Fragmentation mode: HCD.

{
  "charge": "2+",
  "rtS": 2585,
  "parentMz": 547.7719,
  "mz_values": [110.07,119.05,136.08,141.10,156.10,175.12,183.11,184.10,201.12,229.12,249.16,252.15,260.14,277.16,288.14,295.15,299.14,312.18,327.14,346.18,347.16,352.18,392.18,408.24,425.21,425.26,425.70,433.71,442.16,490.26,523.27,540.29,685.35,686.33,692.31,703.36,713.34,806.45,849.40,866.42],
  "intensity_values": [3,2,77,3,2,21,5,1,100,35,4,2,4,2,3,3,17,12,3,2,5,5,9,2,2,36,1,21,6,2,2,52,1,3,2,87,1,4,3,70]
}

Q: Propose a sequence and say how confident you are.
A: DLYYDIHR (0.99)

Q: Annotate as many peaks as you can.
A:
a2+: 201.12
y5+: 703.36
immonium Y: 136.08
y6+: 866.42
y4+: 540.29
y3+: 425.26
b2+: 229.12
y6++: 433.71
y1+: 175.12
internal YY-CO: 299.14
y2+: 312.18
b3+: 392.18
internal YYD: 442.16
y5++: 352.18
internal LY-CO: 249.16
internal YY: 327.14
immonium H: 110.07
y2-NH3+: 295.15
y6-NH3+: 849.40
y5-NH3+: 686.33
y6-NH3++: 425.21
y4-NH3+: 523.27
y7++: 490.26
internal LY: 277.16
y3-NH3+: 408.24
y5-H2O+: 685.35